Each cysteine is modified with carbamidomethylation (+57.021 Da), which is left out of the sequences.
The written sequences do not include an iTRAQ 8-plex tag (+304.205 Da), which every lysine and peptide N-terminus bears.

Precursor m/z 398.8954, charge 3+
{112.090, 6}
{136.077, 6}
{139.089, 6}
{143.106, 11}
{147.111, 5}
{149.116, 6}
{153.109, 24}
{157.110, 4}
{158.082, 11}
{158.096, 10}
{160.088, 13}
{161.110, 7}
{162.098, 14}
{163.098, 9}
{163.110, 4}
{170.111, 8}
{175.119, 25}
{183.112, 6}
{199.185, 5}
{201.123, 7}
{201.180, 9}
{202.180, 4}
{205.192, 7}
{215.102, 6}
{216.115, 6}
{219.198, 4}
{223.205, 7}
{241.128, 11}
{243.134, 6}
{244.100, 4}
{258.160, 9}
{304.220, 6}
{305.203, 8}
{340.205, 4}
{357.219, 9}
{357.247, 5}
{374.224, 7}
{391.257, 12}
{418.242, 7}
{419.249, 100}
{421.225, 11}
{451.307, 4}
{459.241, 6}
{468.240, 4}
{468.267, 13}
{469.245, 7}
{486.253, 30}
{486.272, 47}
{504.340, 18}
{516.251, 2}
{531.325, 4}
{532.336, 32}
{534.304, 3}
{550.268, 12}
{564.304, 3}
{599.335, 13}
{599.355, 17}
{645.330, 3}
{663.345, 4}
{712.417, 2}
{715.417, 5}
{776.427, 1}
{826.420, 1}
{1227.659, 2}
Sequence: NLIEVM[Oxidation]R
P(correct): 98%
Modifications: oxidation on M6; Precursor error: -8.5 ppm; Intensity explained: 33%; Cleavages seen: 5 of 6; Order not fixed by the main ion series: V5-M6
Identified fragments:
{112.090, 6} ?
{136.077, 6} ?
{139.089, 6} ?
{143.106, 11} ?
{147.111, 5} ?
{149.116, 6} ?
{153.109, 24} ?
{157.110, 4} ?
{158.082, 11} ?
{158.096, 10} ?
{160.088, 13} ?
{161.110, 7} ?
{162.098, 14} ?
{163.098, 9} ?
{163.110, 4} ?
{170.111, 8} ?
{175.119, 25} y1
{183.112, 6} ?
{199.185, 5} ?
{201.123, 7} ?
{201.180, 9} ?
{202.180, 4} ?
{205.192, 7} ?
{215.102, 6} ?
{216.115, 6} ?
{219.198, 4} ?
{223.205, 7} ?
{241.128, 11} ?
{243.134, 6} ?
{244.100, 4} ?
{258.160, 9} ?
{304.220, 6} ?
{305.203, 8} ?
{340.205, 4} ?
{357.219, 9} ?
{357.247, 5} ?
{374.224, 7} ?
{391.257, 12} a1
{418.242, 7} ?
{419.249, 100} b1
{421.225, 11} y3
{451.307, 4} ?
{459.241, 6} ?
{468.240, 4} ?
{468.267, 13} ?
{469.245, 7} ?
{486.253, 30} ?
{486.272, 47} ?
{504.340, 18} a2
{516.251, 2} ?
{531.325, 4} ?
{532.336, 32} b2
{534.304, 3} ?
{550.268, 12} y4
{564.304, 3} ?
{599.335, 13} ?
{599.355, 17} ?
{645.330, 3} y5-H2O
{663.345, 4} y5
{712.417, 2} ?
{715.417, 5} ?
{776.427, 1} y6
{826.420, 1} ?
{1227.659, 2} ?

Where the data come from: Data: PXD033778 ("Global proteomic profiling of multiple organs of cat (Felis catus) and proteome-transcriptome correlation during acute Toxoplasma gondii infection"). Species sampled: Felis catus. Conditions of this sample: time: 7 days post-infection. Cleavage enzyme: trypsin. Instrument = TripleTOF 5600.